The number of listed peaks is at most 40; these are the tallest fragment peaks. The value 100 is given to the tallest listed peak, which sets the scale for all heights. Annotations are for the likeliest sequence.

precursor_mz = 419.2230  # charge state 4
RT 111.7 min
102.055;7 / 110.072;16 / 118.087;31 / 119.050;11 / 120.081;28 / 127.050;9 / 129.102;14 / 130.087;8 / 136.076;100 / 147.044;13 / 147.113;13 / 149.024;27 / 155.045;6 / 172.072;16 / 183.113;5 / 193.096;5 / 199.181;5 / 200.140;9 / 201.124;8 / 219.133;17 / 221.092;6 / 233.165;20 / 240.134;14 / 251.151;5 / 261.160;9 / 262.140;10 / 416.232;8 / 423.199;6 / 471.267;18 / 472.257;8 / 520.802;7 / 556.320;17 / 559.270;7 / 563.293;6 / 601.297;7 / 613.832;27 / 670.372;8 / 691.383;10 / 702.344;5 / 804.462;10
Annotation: y1 at 147.113 | y2 at 262.140 | y5 at 563.293 | y6 at 691.383 | y7 at 804.462 | y8^2 at 471.267 | y9^2 at 520.802 | y10^2 at 556.320 | y11^2 at 613.832 | y12^2 at 670.372 | b2 at 221.092 | y1-H2O at 129.102 | y1-NH3 at 130.087 | a2 at 193.096 | int GN at 172.072 | int KA at 200.140 | int HL at 251.151 | int DAVH at 423.199 | immonium H at 110.072 | immonium Y at 136.076
Match: YGNIDAVHLKAMVDK
Estimated probability: 0.99
Alternatives: none close
PTMs: none
Elemental formula: C74H120N20O22S
Monoisotopic mass: 1672.8607 Da
Precursor error: +1.3 ppm
Cleavages seen: 11 of 14
From protein: Glycine dehydrogenase (decarboxylating), mitochondrial (GLDC, P23378)
Position in protein: 673-687
Protein's organism: Homo sapiens
Stretches of unproven order: Y1-G2, A11-V13

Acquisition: Organism(s): Homo sapiens. Sample details: method: Q Exactive, LC-MS/MS. Proteolytic enzyme: trypsin. Fragmentation = HCD.